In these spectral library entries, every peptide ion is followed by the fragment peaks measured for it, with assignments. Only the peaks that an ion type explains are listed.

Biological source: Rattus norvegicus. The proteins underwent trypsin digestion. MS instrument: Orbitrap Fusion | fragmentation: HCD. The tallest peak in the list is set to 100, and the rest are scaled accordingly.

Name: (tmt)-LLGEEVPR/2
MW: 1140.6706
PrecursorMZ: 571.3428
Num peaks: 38
157.108 2 y1-H2O
158.092 10 y1-NH3
159.076 1 int. GE-CO
171.113 1 int. LG
175.119 27 y1
187.071 4 int. GE
230.170 60 intact tag
241.082 2 int. EE-H2O
254.161 2 y2-H2O
255.145 54 y2-NH3
259.093 2 int. EE
272.172 34 y2
300.155 5 int. LGE
315.260 22 a1
316.114 7 int. GEE
343.255 37 b1
353.230 1 y3-H2O
354.214 5 y3-NH3
358.162 1 int. EEV
371.241 33 y3
415.183 3 int. GEEV
428.344 3 a2
429.198 8 int. LGEE
456.339 20 b2
482.271 2 y4-H2O
500.283 22 y4
513.361 15 b3
562.338 2 prec-H2O^2+
614.408 13 a4
629.326 3 y5
642.403 53 b4
686.347 22 y6
743.451 29 a5
753.437 1 b5-H2O
771.446 100 b5
799.431 38 y7
842.519 11 a6
870.514 23 b6
Estimated probability: 0.99

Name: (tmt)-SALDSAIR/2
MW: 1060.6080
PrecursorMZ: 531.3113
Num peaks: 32
158.092 13 y1-NH3
175.119 64 y1
230.170 49 intact tag
271.177 16 y2-NH3
272.161 3 int. SAI
288.203 4 y2
289.208 6 a1
300.156 2 int. ALD
317.203 14 b1
342.214 3 y3-NH3
359.241 3 y3
360.245 6 a2
387.188 4 int. ALDS
388.240 18 b2
428.262 4 y4-H2O
429.246 4 y4-NH3
446.272 100 y4
473.328 4 a3
501.324 16 b3
522.307 11 prec-H2O^2+
544.274 2 y5-NH3
561.300 8 y5
616.351 84 b4
674.383 6 y6
685.372 16 b5-H2O
703.383 51 b5
745.421 12 y7
746.425 20 a6
756.409 12 b6-H2O
774.420 57 b6
859.510 4 a7
887.503 5 b7
Estimated probability: 0.99

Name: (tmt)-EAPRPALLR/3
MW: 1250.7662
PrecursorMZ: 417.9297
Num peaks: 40
141.102 13 int. AP-CO
157.108 4 y1-H2O
158.092 19 y1-NH3
169.097 20 int. AP
175.119 81 y1
199.181 6 int. LL-CO
227.176 3 int. LL
230.170 45 intact tag
254.161 4 int. PR
271.177 17 y2-NH3
282.181 26 int. PAL
285.192 8 y5^2+
288.203 9 y2
325.199 3 int. APR
331.218 18 a1
342.206 29 b4^2+
354.730 4 y6-NH3^2+
359.213 67 b1
382.219 5 b5-NH3^2+
384.261 6 y3-NH3
390.732 3 b5^2+
395.266 5 int. PALL
401.287 15 y3
402.256 25 a2
411.770 11 y7^2+
412.254 33 prec-NH3^3+
426.251 31 b6^2+
430.250 94 b2
438.775 4 y8-NH3^2+
447.288 28 y8^2+
472.324 32 y4
482.794 18 b7^2+
535.335 3 int. PRPAL
552.351 12 y5-NH3
569.377 100 y5
666.378 22 b4-NH3
708.452 9 y6-NH3
805.504 20 y7-NH3
834.467 4 b6-NH3
876.541 10 y8-NH3
Estimated probability: 0.99